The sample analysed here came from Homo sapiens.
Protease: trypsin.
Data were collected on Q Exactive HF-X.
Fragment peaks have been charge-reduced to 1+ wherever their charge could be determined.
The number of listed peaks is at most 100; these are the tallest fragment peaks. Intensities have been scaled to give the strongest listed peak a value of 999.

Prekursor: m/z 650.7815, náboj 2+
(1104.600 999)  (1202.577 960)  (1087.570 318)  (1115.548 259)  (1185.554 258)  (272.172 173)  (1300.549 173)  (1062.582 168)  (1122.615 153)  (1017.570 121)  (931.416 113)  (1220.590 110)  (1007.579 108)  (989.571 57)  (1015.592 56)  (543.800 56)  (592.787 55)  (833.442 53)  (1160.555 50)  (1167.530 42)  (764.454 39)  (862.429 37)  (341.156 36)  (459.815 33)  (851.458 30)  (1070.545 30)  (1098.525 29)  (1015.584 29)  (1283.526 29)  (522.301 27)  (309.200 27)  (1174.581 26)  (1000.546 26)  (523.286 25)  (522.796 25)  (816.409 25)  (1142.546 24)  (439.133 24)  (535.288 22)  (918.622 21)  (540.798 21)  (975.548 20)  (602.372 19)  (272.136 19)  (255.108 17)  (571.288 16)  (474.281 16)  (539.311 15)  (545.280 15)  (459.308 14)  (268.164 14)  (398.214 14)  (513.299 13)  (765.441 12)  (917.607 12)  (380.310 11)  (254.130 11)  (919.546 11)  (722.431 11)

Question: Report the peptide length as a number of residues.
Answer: 10 amino acid residues.

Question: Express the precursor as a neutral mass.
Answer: Multiplying (m/z − 1.00728) by 2 gives a neutral mass of 1299.548 Da.

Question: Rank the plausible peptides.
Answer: DRS[Phospho]PIRGS[Phospho]PR
Confidence in the match: 0.99

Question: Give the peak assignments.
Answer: [(254.13, "b2-H2O"), (255.11, "b2-NH3"), (272.14, "b2"), (272.17, "y2"), (341.16, "b3-H3PO4"), (398.21, "y4-H3PO4"), (439.13, "b3"), (764.45, "y7-H3PO4"), (862.43, "y7"), (931.42, "b8-H3PO4"), (1087.57, "y9-H3PO4"), (1167.53, "y9-H2O"), (1300.55, "parent")]

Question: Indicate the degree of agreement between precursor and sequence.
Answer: Taking 650.7816 as the calculated m/z, the error equals -0.1 ppm.

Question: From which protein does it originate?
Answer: Nuclear receptor coactivator 5 (NCOA5, Q9HCD5), residues 27 to 36.